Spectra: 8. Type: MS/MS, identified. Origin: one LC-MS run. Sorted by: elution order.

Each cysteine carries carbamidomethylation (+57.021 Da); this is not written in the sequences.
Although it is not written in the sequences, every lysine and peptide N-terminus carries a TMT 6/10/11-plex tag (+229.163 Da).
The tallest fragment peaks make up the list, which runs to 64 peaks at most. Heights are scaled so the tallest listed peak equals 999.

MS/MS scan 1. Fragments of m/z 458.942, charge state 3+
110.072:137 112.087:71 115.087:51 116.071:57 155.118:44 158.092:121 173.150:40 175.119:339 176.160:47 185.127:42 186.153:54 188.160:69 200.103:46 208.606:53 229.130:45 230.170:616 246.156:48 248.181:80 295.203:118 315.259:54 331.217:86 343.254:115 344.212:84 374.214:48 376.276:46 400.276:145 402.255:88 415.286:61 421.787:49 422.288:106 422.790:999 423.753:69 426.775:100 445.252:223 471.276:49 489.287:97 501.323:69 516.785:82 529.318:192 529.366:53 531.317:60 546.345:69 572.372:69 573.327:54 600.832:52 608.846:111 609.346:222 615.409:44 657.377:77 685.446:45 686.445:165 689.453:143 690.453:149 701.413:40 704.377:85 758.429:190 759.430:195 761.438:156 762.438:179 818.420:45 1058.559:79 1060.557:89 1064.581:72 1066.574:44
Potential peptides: {"LGEQEGKR": "99%"}
Modifications: only the fixed ones; Explained intensity: 30%; Cleavages seen: 6 of 7; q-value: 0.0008; Protein match: Importin subunit alpha-7 (KPNA6, O60684); Residues: 451-458
Fragment matches: 112.087 = imm(R-NH3); 158.092 = y1-NH3; 175.119 = y1; 230.170 = cleaved tag; 295.203 = y3++; 315.259 = a1; 343.254 = b1; 400.276 = b2; 423.753 = y5++; 501.323 = a3; 516.785 = y7++; 529.318 = b3; 572.372 = y3-NH3; 657.377 = b4; 701.413 = y4-NH3

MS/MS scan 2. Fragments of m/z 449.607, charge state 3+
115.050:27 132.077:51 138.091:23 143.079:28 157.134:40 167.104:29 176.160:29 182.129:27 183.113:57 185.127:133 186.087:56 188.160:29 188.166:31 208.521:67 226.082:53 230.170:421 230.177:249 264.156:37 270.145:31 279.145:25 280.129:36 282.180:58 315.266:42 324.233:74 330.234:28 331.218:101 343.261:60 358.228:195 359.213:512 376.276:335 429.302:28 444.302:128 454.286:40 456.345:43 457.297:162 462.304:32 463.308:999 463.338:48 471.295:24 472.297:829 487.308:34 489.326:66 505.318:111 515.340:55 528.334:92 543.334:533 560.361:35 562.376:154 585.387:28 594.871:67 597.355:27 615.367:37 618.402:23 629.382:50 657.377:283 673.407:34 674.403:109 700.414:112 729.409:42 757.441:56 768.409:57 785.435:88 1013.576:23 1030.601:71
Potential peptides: {"ELANQVSK": "99%"}
Modifications: only the fixed ones; Explained intensity: 66%; Cleavages seen: 7 of 7; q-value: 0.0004; Protein match: Nucleolar RNA helicase 2 (DDX21, Q9NR30); Residues: 271-278
Fragment matches: 157.134 = internal LA-CO; 185.127 = internal LA; 186.087 = internal AN; 230.170 = cleaved tag; 331.218 = a1; 359.213 = b1; 376.276 = y1; 444.302 = a2; 454.286 = b2-H2O; 463.308 = y2; 472.297 = b2; 515.340 = a3; 543.334 = b3; 562.376 = y3; 629.382 = a4; 657.377 = b4; 673.407 = y4-NH3; 757.441 = a5; 768.409 = b5-NH3; 785.435 = b5

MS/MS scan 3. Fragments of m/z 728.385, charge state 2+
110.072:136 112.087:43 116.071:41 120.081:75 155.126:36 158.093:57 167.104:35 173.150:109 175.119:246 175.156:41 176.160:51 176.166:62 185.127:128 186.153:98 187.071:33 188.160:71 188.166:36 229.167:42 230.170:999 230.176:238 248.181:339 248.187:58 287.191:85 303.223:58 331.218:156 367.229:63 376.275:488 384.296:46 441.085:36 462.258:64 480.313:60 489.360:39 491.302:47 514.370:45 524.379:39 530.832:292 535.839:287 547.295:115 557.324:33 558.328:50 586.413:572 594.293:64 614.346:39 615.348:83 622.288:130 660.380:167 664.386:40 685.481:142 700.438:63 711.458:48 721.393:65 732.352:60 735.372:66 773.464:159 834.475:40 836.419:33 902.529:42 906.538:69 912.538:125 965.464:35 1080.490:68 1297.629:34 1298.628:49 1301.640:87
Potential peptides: {"TMCLTEDK": "99%"}
Modifications: only the fixed ones; Explained intensity: 32%; Cleavages seen: 7 of 7; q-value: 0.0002; Protein match: Zinc finger C3HC-type protein 1 (ZC3HC1, Q86WB0); Residues: 206-213
Fragment matches: 230.170 = cleaved tag; 303.223 = a1; 331.218 = b1; 376.275 = y1; 462.258 = b2; 491.302 = y2; 594.293 = a3; 622.288 = b3; 721.393 = y4; 735.372 = b4; 834.475 = y5; 836.419 = b5; 965.464 = b6; 1080.490 = b7

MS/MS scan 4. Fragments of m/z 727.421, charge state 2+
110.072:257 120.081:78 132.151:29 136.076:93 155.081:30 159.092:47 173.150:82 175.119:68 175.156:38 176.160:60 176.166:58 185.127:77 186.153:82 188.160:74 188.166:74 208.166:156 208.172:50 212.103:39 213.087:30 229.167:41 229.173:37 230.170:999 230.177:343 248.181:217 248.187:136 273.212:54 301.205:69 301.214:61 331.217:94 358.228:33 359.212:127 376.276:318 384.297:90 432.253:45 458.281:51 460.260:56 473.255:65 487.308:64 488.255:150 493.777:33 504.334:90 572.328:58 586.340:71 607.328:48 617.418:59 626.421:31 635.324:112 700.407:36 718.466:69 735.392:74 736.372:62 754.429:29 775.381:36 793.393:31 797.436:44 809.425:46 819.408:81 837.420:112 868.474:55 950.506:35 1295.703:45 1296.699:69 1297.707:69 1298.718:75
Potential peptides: {"EEFTTLQK": "99%"}
Modifications: only the fixed ones; Explained intensity: 44%; Cleavages seen: 7 of 7; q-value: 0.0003
Fragment matches: 120.081 = imm(F); 230.170 = cleaved tag; 331.217 = a1; 359.212 = b1; 376.276 = y1; 460.260 = a2; 487.308 = y2-NH3; 488.255 = b2; 504.334 = y2; 607.328 = a3; 617.418 = y3; 635.324 = b3; 718.466 = y4; 736.372 = b4; 809.425 = a5; 819.408 = b5-H2O; 837.420 = b5; 950.506 = b6

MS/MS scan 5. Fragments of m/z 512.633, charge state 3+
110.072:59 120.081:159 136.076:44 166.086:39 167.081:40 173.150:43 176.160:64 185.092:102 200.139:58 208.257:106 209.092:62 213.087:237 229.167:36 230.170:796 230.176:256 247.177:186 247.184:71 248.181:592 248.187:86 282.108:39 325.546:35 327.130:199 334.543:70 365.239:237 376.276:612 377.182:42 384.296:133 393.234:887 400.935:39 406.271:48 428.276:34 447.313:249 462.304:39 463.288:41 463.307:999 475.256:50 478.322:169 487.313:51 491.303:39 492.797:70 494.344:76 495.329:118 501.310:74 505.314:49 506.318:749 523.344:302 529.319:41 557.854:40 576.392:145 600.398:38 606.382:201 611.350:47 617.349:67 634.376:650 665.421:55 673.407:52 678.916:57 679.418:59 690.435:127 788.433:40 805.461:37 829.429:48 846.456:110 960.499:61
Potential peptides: {"YLQPDNLSK": "99%"}
Modifications: only the fixed ones; Explained intensity: 63%; Cleavages seen: 8 of 8; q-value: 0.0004; Protein match: Microsomal triglyceride transfer protein large subunit (MTTP, P55157); Residues: 314-322
Fragment matches: 136.076 = imm(Y); 185.092 = internal PD-CO; 213.087 = internal PD; 230.170 = cleaved tag; 327.130 = internal PDN; 365.239 = a1; 376.276 = y1; 393.234 = b1; 463.307 = y2; 478.322 = a2; 506.318 = b2; 576.392 = y3; 606.382 = a3; 617.349 = b3-NH3; 634.376 = b3; 673.407 = y4-NH3; 690.435 = y4; 788.433 = y5-NH3; 805.461 = y5; 829.429 = b5-NH3; 846.456 = b5; 960.499 = b6

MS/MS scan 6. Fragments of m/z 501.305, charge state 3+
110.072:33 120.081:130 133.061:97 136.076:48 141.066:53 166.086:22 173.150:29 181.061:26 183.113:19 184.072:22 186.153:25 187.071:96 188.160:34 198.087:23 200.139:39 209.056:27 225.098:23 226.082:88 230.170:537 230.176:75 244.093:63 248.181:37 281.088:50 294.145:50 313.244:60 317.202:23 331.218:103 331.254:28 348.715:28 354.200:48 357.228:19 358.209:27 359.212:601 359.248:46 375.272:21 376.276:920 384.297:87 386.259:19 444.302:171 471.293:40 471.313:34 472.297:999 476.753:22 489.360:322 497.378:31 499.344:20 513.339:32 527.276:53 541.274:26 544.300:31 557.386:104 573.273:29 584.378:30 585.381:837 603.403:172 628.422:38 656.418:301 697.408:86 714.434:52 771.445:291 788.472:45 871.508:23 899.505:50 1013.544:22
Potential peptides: {"ELLADQNLK": "99%"}
Modifications: only the fixed ones; Explained intensity: 76%; Cleavages seen: 8 of 8; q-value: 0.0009; Protein match: Ribosomal RNA processing protein 1 homolog B (RRP1B, Q14684); Residues: 183-191
Fragment matches: 187.071 = internal AD; 230.170 = cleaved tag; 244.093 = internal DQ; 331.218 = a1; 359.212 = b1; 359.248 = y1-NH3; 376.276 = y1; 444.302 = a2; 472.297 = b2; 489.360 = y2; 557.386 = a3; 585.381 = b3; 603.403 = y3; 628.422 = a4; 656.418 = b4; 714.434 = y4-NH3; 771.445 = b5; 871.508 = a6; 899.505 = b6; 1013.544 = b7

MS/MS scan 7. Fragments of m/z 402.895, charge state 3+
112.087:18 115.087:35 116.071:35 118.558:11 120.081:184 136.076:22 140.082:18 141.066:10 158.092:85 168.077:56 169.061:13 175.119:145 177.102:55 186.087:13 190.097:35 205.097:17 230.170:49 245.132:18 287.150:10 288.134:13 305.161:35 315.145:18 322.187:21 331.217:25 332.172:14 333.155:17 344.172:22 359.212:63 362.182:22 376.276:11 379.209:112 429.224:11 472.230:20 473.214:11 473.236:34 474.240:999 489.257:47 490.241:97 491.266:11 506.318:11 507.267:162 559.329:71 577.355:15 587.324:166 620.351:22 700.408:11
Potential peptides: {"EDIIQGFR": "99%"}
Modifications: only the fixed ones; Explained intensity: 84%; Cleavages seen: 7 of 7; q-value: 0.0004; Protein match: X-ray repair cross-complementing protein 5 (XRCC5, P13010); Residues: 308-315
Fragment matches: 112.087 = imm(R-NH3); 120.081 = imm(F); 158.092 = y1-NH3; 175.119 = y1; 177.102 = internal GF-CO; 186.087 = internal QG; 205.097 = internal GF; 230.170 = cleaved tag; 305.161 = y2-NH3; 322.187 = y2; 331.217 = a1; 333.155 = internal QGF; 359.212 = b1; 362.182 = y3-NH3; 379.209 = y3; 474.240 = b2; 489.257 = y4-H2O; 490.241 = y4-NH3; 507.267 = y4; 559.329 = a3; 587.324 = b3; 620.351 = y5; 700.408 = b4

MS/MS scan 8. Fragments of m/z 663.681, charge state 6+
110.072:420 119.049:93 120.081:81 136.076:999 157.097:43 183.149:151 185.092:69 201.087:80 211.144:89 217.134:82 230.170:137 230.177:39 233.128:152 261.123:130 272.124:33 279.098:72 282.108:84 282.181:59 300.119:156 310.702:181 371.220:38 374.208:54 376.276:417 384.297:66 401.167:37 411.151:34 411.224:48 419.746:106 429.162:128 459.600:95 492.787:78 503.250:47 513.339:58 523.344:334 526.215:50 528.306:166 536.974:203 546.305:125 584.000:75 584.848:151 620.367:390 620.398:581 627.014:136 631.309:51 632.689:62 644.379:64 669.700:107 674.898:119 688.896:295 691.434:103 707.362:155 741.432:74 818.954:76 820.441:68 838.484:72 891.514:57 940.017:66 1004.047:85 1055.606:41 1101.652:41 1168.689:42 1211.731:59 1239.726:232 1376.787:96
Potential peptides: {"RIEVEQALAHPYLEQYYDPSDEPIAEAPFK": "99%"}
Modifications: only the fixed ones; Explained intensity: 84%; Cleavages seen: 15 of 29; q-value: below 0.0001; Protein match: Mitogen-activated protein kinase 1 (MAPK1, P28482); Residues: 301-330
Fragment matches: 110.072 = imm(H); 120.081 = imm(F); 136.076 = imm(Y); 157.097 = internal PS-CO; 183.149 = internal PI-CO; 185.092 = internal PS; 201.087 = internal AE; 211.144 = internal PI; 230.170 = cleaved tag; 233.128 = internal PY-CO; 261.123 = internal PY; 272.124 = internal AEA; 279.098 = internal YD; 282.108 = internal DPS-H2O; 282.181 = internal PIA; 300.119 = internal DPS; 310.702 = y3++; 374.208 = internal PYL; 376.276 = y1; 411.224 = internal EPIA; 429.162 = internal PSDE; 459.600 = b10+++; 492.787 = b6++; 503.250 = internal PYLE; 523.344 = y2; 526.215 = internal PSDEP; 528.306 = b7++; 546.305 = b12+++; 584.000 = b13+++; 584.848 = b8++; 620.367 = b9++; 620.398 = y3; 627.014 = b14+++; 631.309 = internal PYLEQ; 669.700 = b15+++; 688.896 = b10++; 691.434 = y4; 818.954 = b12++; 891.514 = y6; 940.017 = b14++; 1004.047 = b15++; 1055.606 = b7; 1101.652 = y8; 1168.689 = b8; 1211.731 = a9; 1239.726 = b9; 1376.787 = b10

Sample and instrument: Sample: Homo sapiens. Conditions of this sample: run type: fraction series; material: cells; fraction: 4. Digested with trypsin. Measured on Q Exactive HF (HCD).